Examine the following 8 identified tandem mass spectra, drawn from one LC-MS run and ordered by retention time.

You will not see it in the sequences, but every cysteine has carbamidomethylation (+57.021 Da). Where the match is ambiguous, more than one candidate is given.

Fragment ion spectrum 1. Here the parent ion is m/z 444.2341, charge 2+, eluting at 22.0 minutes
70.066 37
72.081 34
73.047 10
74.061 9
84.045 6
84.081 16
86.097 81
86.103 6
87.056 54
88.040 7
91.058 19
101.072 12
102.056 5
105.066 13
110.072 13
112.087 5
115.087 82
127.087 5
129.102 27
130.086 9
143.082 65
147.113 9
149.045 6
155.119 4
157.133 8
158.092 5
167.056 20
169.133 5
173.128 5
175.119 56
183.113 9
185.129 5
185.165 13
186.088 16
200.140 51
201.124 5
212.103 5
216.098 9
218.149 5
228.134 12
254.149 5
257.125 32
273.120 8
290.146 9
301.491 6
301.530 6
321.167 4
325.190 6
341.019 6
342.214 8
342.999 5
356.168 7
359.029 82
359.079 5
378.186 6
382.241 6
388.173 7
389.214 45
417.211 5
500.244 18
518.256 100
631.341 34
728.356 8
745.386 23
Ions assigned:
175.119: y1
290.146: y2
389.214: y3
518.256: y4
631.341: y5
745.386: y6
143.082: b2
257.125: b3
158.092: y1-NH3
273.120: y2-NH3
500.244: y4-H2O
728.356: y6-NH3
115.087: a2
186.088: AN internal
200.140: NI-CO internal
228.134: NI internal
72.081: immonium V
84.045: immonium E-H2O
86.097: immonium L/I
87.056: immonium N
88.040: immonium D
102.056: immonium E
112.087: immonium R-NH3
Top hit: AANIEVDR, probability 0.99
Modifications: none | Calculated monoisotopic mass: 886.4508 Da | Bond coverage: 6 of 7 | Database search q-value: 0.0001 | Protein: Large ribosomal subunit protein bL20 (rplT, A0ABY6I2H7) | Taxon: Streptomyces peucetius | Residues the ladder does not order: none

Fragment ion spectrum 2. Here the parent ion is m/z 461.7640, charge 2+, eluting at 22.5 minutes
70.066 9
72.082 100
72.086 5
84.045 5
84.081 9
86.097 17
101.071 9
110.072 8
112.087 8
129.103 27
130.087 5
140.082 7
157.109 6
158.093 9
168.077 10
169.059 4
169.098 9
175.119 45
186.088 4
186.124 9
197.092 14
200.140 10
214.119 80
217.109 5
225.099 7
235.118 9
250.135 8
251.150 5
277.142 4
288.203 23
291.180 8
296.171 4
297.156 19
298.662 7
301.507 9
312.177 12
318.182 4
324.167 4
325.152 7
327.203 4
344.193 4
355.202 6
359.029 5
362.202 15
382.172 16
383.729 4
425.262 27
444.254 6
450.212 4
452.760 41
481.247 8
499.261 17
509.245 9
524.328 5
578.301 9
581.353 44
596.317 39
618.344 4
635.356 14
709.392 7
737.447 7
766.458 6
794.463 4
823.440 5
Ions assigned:
175.119: y1
312.177: y2
425.262: y3
524.328: y4
581.353: y5
291.180: y5^2+
737.447: y7
794.463: y8
186.088: b2
157.109: y1-H2O
168.077: b2-H2O
169.059: b2-NH3
225.099: b3-H2O
324.167: b4-H2O
325.152: b4-NH3
382.172: b5-NH3
101.071: a1
158.093: a2
452.760: p-H2O^2+
214.119: GGV internal
251.150: LH internal
72.082: immonium V
84.045: immonium Q-NH3
86.097: immonium L/I
110.072: immonium H
112.087: immonium R-NH3
Top hit: QGGVGVLHR, probability 0.99
Modifications: none | Calculated monoisotopic mass: 921.5144 Da | Bond coverage: 7 of 8 | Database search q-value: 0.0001 | Protein: Inosine-5'-monophosphate dehydrogenase (guaB, A0ABY6IA49) | Taxon: Streptomyces peucetius | Residues the ladder does not order: G3-V4

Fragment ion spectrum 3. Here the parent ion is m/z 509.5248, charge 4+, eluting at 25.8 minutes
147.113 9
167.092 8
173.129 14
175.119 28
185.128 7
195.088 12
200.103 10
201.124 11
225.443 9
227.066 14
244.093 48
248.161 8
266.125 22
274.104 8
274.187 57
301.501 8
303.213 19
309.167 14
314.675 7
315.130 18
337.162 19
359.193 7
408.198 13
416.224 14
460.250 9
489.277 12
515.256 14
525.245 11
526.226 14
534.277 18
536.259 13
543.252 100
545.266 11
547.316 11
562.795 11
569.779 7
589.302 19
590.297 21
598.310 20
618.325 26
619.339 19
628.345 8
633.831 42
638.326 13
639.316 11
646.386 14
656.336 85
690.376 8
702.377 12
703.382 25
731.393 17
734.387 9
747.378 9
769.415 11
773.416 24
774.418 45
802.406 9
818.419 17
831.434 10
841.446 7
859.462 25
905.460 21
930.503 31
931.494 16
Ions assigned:
147.113: y1
303.213: y2
489.277: y4
618.325: y5
731.393: y6
859.462: y7
930.503: y8
534.277: y9^2+
562.795: y10^2+
598.310: y11^2+
633.831: y12^2+
690.376: y13^2+
543.252: b4
656.336: b5
769.415: b6
841.446: y7-H2O
589.302: y11-H2O^2+
525.245: b4-H2O
526.226: b4-NH3
638.326: b5-H2O
639.316: b5-NH3
515.256: a4
628.345: a5
167.092: GH-CO internal
185.128: IA internal
195.088: GH internal
200.103: AQ internal
266.125: AGH internal
337.162: HAQ internal
Top hit: QREEIIAAGHAQIEADRK, probability 0.85; QREEIIAAGHAQLEADRK, probability 0.15
I/L variants: identical fragment masses.
Modifications: none | Calculated monoisotopic mass: 2034.0606 Da | Bond coverage: 13 of 17 | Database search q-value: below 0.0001 | Protein: ATP synthase subunit b (atpF, A0ABY6IEN9) | Taxon: Streptomyces peucetius | Residues the ladder does not order: Q1-E4, A15-D16

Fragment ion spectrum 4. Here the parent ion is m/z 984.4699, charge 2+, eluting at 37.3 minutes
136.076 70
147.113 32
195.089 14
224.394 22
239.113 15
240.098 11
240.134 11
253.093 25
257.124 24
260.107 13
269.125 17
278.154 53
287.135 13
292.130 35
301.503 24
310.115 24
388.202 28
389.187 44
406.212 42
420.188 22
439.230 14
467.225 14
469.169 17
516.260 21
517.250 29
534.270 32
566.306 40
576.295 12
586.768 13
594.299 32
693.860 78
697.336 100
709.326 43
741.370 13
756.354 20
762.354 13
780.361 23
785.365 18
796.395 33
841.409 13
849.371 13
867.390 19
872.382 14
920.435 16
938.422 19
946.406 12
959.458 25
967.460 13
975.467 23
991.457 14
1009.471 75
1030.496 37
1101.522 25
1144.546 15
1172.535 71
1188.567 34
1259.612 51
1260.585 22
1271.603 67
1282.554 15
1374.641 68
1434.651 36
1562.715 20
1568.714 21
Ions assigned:
147.113: y1
278.154: y2
406.212: y3
534.270: y4
697.336: y5
796.395: y6
959.458: y7
1030.496: y8
1101.522: y9
1188.567: y10
1259.612: y11
1374.641: y12
756.354: y13^2+
1568.714: y14
841.409: y15^2+
287.135: b4
594.299: b7
709.326: b8
780.361: b9
867.390: b10
938.422: b11
1009.471: b12
1172.535: b13
586.768: b13^2+
1271.603: b14
1434.651: b15
1562.715: b16
388.202: y3-H2O
389.187: y3-NH3
516.260: y4-H2O
517.250: y4-NH3
269.125: b4-H2O
439.230: b6-H2O
576.295: b7-H2O
762.354: b9-H2O
849.371: b10-H2O
920.435: b11-H2O
991.457: b12-H2O
566.306: a7
975.467: p-H2O^2+
195.089: GH internal
253.093: HD internal
257.124: QQ internal
260.107: QM internal
292.130: YQ internal
310.115: GHD internal
420.188: YQQ internal
136.076: immonium Y
Top hit: AAGSLGHDASAAYVYQQMK, probability 0.99
Modifications: none | Calculated monoisotopic mass: 1966.9207 Da | Bond coverage: 15 of 18 | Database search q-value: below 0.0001 | Protein: M28 family metallopeptidase (OGH68_17675, A0ABY6IKY1) | Taxon: Streptomyces peucetius | Residues the ladder does not order: A1-S4

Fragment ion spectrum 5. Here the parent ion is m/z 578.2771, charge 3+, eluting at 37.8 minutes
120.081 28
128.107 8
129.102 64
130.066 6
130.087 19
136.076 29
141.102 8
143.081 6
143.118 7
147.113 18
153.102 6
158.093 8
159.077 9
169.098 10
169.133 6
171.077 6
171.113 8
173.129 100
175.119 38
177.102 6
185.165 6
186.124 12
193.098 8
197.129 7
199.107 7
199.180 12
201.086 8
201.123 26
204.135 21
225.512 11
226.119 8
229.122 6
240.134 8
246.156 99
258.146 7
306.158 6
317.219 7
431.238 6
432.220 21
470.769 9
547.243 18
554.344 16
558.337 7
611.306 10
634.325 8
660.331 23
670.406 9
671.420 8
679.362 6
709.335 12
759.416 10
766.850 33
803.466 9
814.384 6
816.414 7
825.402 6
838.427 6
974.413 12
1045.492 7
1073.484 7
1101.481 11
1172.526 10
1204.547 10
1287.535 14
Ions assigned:
175.119: y1
246.156: y2
432.220: y4
547.243: y5
660.331: y6
816.414: y8
1204.547: y11
709.335: y13^2+
766.850: y14^2+
201.123: b2
974.413: b9
1073.484: b10
158.093: y1-NH3
814.384: y15-H2O^2+
173.129: a2
1045.492: a10
Top hit: SLDGRPMCGVLDADAR, probability 0.99
Modifications: only the fixed ones | Calculated monoisotopic mass: 1731.8032 Da | Bond coverage: 10 of 15 | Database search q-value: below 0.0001 | Residues the ladder does not order: S1-L2, G4-R5, P6-C8, A13-D14

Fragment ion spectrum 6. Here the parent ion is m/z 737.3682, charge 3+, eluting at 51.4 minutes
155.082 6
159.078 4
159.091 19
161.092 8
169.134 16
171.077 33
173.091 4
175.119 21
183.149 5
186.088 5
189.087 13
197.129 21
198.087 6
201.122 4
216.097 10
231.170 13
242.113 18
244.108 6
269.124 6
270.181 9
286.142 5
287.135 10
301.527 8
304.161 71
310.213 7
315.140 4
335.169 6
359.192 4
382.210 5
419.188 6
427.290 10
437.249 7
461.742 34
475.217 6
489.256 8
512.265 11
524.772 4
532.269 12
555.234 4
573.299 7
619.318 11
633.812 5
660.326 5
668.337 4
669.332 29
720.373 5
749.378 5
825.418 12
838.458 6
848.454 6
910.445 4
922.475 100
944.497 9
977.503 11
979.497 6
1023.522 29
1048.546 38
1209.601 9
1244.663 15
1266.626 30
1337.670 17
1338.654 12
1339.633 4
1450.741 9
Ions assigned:
175.119: y1
304.161: y2
419.188: y3
532.269: y4
669.332: y5
335.169: y5^2+
825.418: y7
922.475: y8
461.742: y8^2+
1023.522: y9
512.265: y9^2+
1209.601: y10
1266.626: y11
633.812: y11^2+
1337.670: y12
1450.741: y13
189.087: b2
475.217: b5
287.135: y2-NH3
660.326: y12-H2O^2+
910.445: y17-NH3^2+
171.077: b2-H2O
242.113: b3-H2O
161.092: a2
155.082: PG internal
173.091: TA internal
186.088: AN internal
198.087: NT-H2O internal
216.097: NT internal
244.108: GW internal
270.181: GVL internal
286.142: EGV internal
619.318: PGVHLD internal
159.091: immonium W
Top hit: STANTEGVLAGWTPGVHLDER, probability 0.99
Modifications: none | Calculated monoisotopic mass: 2209.0764 Da | Bond coverage: 14 of 20 | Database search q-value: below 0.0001 | Residues the ladder does not order: S1-T2, A3-T5, E6-V8, G15-V16

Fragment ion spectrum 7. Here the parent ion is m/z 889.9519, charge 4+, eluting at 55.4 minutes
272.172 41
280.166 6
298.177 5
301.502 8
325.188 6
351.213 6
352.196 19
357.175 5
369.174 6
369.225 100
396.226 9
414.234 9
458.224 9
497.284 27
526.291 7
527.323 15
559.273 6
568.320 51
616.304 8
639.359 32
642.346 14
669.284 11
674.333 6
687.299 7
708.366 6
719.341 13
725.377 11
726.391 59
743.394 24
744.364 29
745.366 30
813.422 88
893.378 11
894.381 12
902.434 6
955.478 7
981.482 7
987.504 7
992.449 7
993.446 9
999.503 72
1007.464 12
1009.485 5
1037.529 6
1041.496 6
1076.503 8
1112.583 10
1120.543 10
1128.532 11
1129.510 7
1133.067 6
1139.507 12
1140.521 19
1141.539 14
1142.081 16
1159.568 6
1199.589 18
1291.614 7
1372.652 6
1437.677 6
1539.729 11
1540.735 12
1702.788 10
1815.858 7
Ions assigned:
272.172: y2
369.225: y3
497.284: y4
568.320: y5
639.359: y6
726.391: y7
813.422: y8
999.503: y9
1112.583: y10
414.234: b4
527.323: b5
642.346: b6
743.394: b7
955.478: b20^2+
351.213: y3-H2O
352.196: y3-NH3
981.482: y9-H2O
396.226: b4-H2O
725.377: b7-H2O
1037.529: b11-H2O
357.175: QLD internal
458.224: TQLD internal
Top hit: ALTQLDTPAGSVSGATARPDGSVEYLWSSAAQPPR, probability 0.90
Modifications: none | Calculated monoisotopic mass: 3555.7594 Da | Bond coverage: 14 of 34 | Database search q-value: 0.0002 | Residues the ladder does not order: A1-Q4, P8-D20, G21-Y25, P34-R35

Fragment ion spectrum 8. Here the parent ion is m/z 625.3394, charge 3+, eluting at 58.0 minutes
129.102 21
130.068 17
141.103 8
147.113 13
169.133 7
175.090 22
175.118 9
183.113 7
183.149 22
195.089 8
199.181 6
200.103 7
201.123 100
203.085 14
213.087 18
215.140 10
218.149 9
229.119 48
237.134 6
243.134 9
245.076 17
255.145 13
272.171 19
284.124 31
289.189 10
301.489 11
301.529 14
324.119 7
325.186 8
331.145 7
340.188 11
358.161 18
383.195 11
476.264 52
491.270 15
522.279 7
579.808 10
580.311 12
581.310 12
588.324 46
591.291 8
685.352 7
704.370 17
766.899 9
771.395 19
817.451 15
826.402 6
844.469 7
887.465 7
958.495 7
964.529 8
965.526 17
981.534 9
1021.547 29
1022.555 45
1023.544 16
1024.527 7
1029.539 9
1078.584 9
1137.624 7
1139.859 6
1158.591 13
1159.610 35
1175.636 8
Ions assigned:
147.113: y1
218.149: y2
289.189: y3
844.469: y8
981.534: y9
491.270: y9^2+
1078.584: y10
1175.636: y11
588.324: y11^2+
766.899: y14^2+
229.119: b2
129.102: y1-H2O
579.808: y11-NH3^2+
201.123: a2
340.188: ELP internal
358.161: LDE internal
580.311: y11-NH3^2+ isotope
Top hit: DLLDELPPHVEVIDAAK, probability 0.99
Modifications: none | Calculated monoisotopic mass: 1872.9833 Da | Bond coverage: 9 of 16 | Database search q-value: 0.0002 | Protein: Uroporphyrinogen-III C-methyltransferase (cobA, A0ABY6I2D4) | Taxon: Streptomyces peucetius | Residues the ladder does not order: D1-L2, D4-L6, V10-D14

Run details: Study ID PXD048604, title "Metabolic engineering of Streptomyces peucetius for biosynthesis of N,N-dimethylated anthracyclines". Sample: Streptomyces peucetius subsp. caesius. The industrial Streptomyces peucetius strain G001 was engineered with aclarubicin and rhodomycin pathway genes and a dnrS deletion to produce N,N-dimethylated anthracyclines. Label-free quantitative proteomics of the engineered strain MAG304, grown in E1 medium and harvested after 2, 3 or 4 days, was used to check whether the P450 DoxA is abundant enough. Digestion protease: trypsin. Spectra were recorded on Q Exactive HF using HCD fragmentation.